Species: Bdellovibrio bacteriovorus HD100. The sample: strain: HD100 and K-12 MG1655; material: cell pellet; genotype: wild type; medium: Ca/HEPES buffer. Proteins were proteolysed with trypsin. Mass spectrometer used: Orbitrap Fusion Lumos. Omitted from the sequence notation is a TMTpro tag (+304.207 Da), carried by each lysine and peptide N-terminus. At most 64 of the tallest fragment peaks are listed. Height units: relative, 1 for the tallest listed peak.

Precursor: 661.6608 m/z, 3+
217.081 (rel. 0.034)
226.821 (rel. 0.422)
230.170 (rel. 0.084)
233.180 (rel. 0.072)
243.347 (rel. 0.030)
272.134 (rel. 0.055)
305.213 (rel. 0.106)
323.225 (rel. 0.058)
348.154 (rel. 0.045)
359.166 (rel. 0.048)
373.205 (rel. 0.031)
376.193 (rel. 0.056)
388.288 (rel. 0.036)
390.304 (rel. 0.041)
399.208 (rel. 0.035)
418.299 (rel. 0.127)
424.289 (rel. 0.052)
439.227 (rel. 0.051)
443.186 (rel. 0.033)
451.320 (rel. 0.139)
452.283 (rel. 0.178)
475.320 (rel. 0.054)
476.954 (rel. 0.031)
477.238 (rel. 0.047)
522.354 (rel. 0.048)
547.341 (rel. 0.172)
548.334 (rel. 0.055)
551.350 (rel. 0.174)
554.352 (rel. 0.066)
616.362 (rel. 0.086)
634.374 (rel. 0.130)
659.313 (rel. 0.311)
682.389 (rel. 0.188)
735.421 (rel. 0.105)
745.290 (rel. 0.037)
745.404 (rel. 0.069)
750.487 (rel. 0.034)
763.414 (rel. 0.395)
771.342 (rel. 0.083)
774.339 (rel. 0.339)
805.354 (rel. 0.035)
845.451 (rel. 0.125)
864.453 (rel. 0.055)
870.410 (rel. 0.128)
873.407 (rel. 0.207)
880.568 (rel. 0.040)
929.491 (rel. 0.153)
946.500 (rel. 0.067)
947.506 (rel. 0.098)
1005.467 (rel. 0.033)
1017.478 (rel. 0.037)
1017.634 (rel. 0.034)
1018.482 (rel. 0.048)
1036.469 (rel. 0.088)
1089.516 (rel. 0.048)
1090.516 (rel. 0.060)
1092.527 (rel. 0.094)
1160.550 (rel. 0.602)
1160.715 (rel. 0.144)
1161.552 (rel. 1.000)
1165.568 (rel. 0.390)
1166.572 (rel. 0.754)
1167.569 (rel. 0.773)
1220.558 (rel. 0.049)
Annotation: y3 439.227 | y5 659.313 | y6 774.339 | y7 873.407 | y8 1036.469 | y10 1220.558 | b1 418.299 | b2 547.341 | b3 634.374 | b4 763.414 | b6 947.506 | b3-18 616.362 | b4-18 745.404 | b6-18 929.491 | a1 390.304 | a4 735.421 | int PSY 348.154 | tag ion 305.213
Possible identities:
1. IESEPSYVDGYYTR	very strong
Molecular formula: C83[13C]7H132N18[15N]2O30 | Matched intensity: 28% | Bonds covered: 9 of 13 | Measured neutral mass: 1981.961 Da
Probably co-isolated: FVMYTSNR/2 at m/z 661.35, with y3 376.193 | y4 477.238 | b2 551.350 | b3 682.389 | y6 771.342 | b4 845.451 | y7 870.410 | b5 946.500